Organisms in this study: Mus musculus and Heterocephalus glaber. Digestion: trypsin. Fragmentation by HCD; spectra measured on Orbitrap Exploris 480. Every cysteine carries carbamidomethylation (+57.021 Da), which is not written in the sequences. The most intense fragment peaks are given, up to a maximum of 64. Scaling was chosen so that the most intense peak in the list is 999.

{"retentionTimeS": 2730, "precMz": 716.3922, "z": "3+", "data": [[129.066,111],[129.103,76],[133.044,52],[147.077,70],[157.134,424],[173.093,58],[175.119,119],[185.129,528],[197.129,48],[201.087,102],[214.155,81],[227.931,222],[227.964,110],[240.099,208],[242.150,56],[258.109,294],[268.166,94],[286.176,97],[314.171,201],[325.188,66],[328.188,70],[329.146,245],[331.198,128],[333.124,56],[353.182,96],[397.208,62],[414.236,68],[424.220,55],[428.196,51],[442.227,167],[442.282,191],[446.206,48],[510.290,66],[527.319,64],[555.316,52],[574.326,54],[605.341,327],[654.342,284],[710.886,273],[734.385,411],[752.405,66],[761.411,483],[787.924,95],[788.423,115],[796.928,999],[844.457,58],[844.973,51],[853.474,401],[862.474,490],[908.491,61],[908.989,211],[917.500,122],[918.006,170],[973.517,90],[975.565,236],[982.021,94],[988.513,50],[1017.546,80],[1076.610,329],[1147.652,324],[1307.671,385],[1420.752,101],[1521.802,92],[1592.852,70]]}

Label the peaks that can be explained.
* 175.12 = y1 +R
* 442.28 = y4 +PAV
* 605.34 = y5 +Y
* 734.39 = y6 +E
* 862.47 = y7 +K
* 975.57 = y8 +L
* 1076.61 = y9 +T
* 1147.65 = y10 +A
* 574.33 = y10^2+
* 1307.67 = y11 +C
* 654.34 = y11^2+
* 1420.75 = y12 +L
* 710.89 = y12^2+
* 1521.80 = y13 +T
* 761.41 = y13^2+
* 1592.85 = y14 +A
* 796.93 = y14^2+
* 853.47 = y15^2+ +I
* 917.50 = y16^2+ +Q
* 982.02 = y17^2+ +E
* 1017.55 = y18^2+ +A
* 185.13 = b2 +LA
* 314.17 = b3 +E
* 442.23 = b4 +Q
* 555.32 = b5 +I
* 844.46 = y7-18
* 752.41 = y13-18^2+
* 787.92 = y14-18^2+
* 788.42 = y14-17^2+
* 908.49 = y16-18^2+
* 908.99 = y16-17^2+
* 973.52 = y17-17^2+
* 424.22 = b4-18
* 157.13 = a2
* 286.18 = a3
* 414.24 = a4
* 527.32 = a5
* 173.09 = AT internal
* 201.09 = AE internal
* 214.16 = QI-28 internal
* 240.10 = EQ-18 internal
* 242.15 = QI internal
* 258.11 = EQ internal
* 268.17 = PAV internal
* 329.15 = AEQ internal
* 333.12 = CAT internal
* 446.21 = ATLC internal
* 133.04 = imm(C(cam))
* 918.01 = y16^2+ isotope

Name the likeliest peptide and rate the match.
1. LAEQIATLCATLKEYPAVR (0.99)

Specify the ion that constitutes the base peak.
Ion y14^2+ is the peak at m/z 796.928: the last 14 residues (ATLCATLKEYPAVR), charge 2+.

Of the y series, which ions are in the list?
y1, y4, y5, y6, y7, y8, y9, y10, y11, y12, y13, y14, y15, y16, y17 and y18.

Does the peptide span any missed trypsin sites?
Yes; the enzyme missed 1, after K13.